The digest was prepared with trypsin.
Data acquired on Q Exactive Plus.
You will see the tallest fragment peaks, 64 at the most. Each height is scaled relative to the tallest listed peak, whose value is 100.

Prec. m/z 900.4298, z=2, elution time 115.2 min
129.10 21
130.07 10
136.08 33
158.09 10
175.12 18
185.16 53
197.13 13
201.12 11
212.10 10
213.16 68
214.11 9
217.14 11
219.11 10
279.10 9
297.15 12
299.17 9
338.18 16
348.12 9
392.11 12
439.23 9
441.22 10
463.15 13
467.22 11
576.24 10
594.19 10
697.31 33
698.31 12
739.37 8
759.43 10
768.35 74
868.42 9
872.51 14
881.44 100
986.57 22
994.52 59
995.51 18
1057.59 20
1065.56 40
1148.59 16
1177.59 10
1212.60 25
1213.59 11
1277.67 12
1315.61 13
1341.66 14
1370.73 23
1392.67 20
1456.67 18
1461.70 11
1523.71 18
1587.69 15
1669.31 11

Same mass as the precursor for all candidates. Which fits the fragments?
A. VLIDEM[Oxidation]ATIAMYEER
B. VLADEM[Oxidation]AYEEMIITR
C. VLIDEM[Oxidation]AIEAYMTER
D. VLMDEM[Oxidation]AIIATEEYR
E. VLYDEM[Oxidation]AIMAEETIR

Answer: D
Ion matches (b and y): 3 for A, 3 for B, 3 for C, 14 for D and 3 for E.

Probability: 99%
Peak identities:
136.08 Imm-Y
158.09 y1-17
175.12 y1
185.16 a2
213.16 b2
338.18 y2
348.12 int. EM[Oxidation]A
392.11 int. DEM[Oxidation]
441.22 y7^2+
463.15 int. DEM[Oxidation]A
467.22 y3
697.31 y5
768.35 y6
881.44 y7
994.52 y8
1065.56 y9
1148.59 y10-64
1212.60 y10
1315.61 b12-18
1341.66 y11
1392.67 y12-64
1456.67 y12
1523.71 y13-64
1587.69 y13